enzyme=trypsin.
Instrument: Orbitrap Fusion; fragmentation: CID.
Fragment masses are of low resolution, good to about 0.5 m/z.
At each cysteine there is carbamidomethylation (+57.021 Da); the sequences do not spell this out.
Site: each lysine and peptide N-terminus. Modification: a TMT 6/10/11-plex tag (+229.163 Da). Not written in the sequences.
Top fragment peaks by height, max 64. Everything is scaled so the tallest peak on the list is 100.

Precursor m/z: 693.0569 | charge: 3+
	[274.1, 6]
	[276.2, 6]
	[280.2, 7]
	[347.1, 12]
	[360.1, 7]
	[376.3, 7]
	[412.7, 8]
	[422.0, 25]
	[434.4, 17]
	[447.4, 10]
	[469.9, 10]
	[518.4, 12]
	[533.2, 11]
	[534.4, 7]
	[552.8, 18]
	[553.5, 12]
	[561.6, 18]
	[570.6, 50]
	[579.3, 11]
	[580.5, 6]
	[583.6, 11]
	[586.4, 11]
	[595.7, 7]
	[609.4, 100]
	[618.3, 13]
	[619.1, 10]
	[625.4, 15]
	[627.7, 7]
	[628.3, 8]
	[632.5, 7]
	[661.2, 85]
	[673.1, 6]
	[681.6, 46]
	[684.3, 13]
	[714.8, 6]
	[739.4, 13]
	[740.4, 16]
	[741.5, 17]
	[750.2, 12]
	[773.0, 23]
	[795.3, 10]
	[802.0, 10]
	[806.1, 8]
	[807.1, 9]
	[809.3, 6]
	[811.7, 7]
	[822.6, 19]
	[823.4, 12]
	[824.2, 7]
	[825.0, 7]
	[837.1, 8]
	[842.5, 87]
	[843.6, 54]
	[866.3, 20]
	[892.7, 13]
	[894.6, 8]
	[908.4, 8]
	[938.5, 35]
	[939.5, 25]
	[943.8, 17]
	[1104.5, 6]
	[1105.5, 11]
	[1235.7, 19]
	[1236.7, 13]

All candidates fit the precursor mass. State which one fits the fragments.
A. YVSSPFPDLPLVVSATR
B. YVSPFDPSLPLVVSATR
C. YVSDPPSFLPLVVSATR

(B)
Matched fragment ions of the b and y series: 10 for A, 14 for B and 11 for C.

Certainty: 0.99
Marked peaks: y2 = 276.2, y3 = 347.1, y8^2 = 422.0, y4 = 434.4, y5 = 533.2, b8-H2O^2 = 552.8, y11^2 = 570.6, b3 = 579.3, b9-H2O^2 = 609.4, b9^2 = 618.3, y12^2 = 628.3, y6 = 632.5, y14^2 = 750.2, b12^2 = 773.0, b13^2 = 822.6, y8 = 842.5, y8 iso1 = 843.6, b14^2 = 866.3, b15-H2O^2 = 892.7, b6 = 938.5, b6 iso1 = 939.5, b8-H2O = 1104.5, b9 = 1235.7, b9 iso1 = 1236.7